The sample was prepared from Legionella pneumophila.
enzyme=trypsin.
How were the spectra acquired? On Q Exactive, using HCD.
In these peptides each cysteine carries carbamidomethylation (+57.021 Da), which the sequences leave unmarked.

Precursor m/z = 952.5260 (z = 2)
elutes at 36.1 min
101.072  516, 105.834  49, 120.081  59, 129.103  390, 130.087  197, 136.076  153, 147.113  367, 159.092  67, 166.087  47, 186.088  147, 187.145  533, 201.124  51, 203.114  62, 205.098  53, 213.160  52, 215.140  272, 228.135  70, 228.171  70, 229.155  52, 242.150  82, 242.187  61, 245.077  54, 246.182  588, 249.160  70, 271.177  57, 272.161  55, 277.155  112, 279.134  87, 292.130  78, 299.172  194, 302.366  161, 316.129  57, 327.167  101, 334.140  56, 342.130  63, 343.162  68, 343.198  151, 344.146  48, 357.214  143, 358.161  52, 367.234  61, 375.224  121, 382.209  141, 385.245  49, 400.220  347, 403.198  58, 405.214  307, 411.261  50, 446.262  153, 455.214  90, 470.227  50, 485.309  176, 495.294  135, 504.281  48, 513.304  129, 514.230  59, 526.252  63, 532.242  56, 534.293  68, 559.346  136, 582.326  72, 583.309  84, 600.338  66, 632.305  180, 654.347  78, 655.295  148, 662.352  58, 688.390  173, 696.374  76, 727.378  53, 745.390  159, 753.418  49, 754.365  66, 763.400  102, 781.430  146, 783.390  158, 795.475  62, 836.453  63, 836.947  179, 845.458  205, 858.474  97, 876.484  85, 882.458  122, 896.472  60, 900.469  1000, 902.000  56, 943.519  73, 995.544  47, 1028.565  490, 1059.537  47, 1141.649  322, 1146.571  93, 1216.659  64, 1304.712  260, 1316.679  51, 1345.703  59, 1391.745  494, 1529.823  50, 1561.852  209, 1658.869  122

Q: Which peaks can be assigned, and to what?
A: 101.072 (Imm-Q), 129.103 (y1-H2O), 130.087 (y1-NH3), 136.076 (Imm-Y), 147.113 (y1), 186.088 (int(QG)), 187.145 (a2), 201.124 (int(LS)), 215.140 (b2), 228.171 (y2-H2O), 229.155 (y2-NH3), 242.150 (int(LQ)), 242.187 (int(LK)), 245.077 (int(DE)), 246.182 (y2), 249.160 (int(YL-CO)), 277.155 (int(YL)), 299.172 (int(LQG)), 342.130 (int(PDE)), 343.198 (b3), 357.214 (y3-H2O), 358.161 (int(DEL)), 375.224 (y3), 382.209 (b4-H2O), 400.220 (b4), 446.262 (y4), 455.214 (int(PDEL)), 470.227 (int(KPDE)), 485.309 (a5), 495.294 (b5-H2O), 513.304 (b5), 526.252 (int(PDELA)), 559.346 (y5), 582.326 (b6-H2O), 583.309 (b6-NH3), 600.338 (b6), 655.295 (int(PDELAQ[Deamidated])), 688.390 (y6), 696.374 (y12^2), 745.390 (b7-H2O), 763.400 (b7), 781.430 (y14^2), 836.453 (y15-H2O^2), 836.947 (y15-NH3^2), 845.458 (y15^2), 858.474 (b8-H2O), 876.484 (b8), 882.458 (y8-H2O), 900.469 (y8), 902.000 (y16^2), 943.519 (precursor-H2O^2), 1028.565 (y9), 1141.649 (y10), 1216.659 (b11), 1304.712 (y11), 1345.703 (b12), 1391.745 (y12), 1529.823 (b14), 1561.852 (y14), 1658.869 (b15)

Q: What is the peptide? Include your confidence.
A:
* TLQGLSYLKPDELAQ[Deamidated]VK (firm, 99%)

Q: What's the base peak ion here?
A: That's y8 at m/z 900.469, in other words the last 8 residues (PDELAQVK), charge 1+.

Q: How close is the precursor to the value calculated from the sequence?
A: The m/z should be 952.5224 in theory, so the error is +3.8 ppm.